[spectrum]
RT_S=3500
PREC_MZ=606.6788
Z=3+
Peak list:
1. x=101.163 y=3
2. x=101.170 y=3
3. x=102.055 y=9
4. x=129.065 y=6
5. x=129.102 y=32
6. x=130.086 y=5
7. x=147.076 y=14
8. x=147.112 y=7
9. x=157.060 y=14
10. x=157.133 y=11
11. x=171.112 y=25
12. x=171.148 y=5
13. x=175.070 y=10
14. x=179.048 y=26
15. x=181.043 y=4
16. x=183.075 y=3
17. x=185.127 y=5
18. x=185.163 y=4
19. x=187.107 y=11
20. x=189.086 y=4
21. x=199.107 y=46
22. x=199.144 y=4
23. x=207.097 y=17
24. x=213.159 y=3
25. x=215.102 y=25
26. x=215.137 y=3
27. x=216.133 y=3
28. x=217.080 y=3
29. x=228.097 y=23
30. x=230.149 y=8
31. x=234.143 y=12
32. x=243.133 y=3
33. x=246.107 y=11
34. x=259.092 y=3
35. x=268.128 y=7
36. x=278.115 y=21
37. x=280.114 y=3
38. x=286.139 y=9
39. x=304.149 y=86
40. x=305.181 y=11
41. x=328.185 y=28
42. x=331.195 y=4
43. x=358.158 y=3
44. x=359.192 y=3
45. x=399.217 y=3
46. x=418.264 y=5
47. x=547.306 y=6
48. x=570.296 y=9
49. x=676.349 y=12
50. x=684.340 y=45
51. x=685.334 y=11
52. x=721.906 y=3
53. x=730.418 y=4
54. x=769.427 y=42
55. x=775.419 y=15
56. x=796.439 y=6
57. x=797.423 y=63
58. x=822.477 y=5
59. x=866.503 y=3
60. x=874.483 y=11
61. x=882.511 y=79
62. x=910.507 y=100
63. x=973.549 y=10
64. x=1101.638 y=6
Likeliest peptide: SSAIETKKVVVEEIASK
Certainty: 99%
Theoretical neutral mass: 1817.0146 Da
Precursor error: -0.0 ppm
Cleavages seen: 13 of 16
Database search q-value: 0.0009
Precursor neutral mass: 1817.015 Da
Annotated peaks:
102.055: imm. E
129.102: y1-H2O
130.086: y1-NH3
147.076: a2
147.112: y1
157.060: b2-H2O
175.070: b2
216.133: y2-H2O
228.097: b3-H2O
234.143: y2
246.107: b3
305.181: y3
331.195: a4
359.192: b4
418.264: y4
547.306: y5
676.349: y6
721.906: y13-NH3++
730.418: y13++
775.419: y7
822.477: y15++
874.483: y8
973.549: y9
1101.638: y10

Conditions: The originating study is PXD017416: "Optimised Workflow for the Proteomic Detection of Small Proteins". The sample derives from Bacillus subtilis subsp. subtilis str. 168. Sample details: strain: 168 trp+; material: cells (intracellular proteins); extract: Lys-C digest; method: Q Exactive, HCD. The spectra were recorded with HCD fragmentation.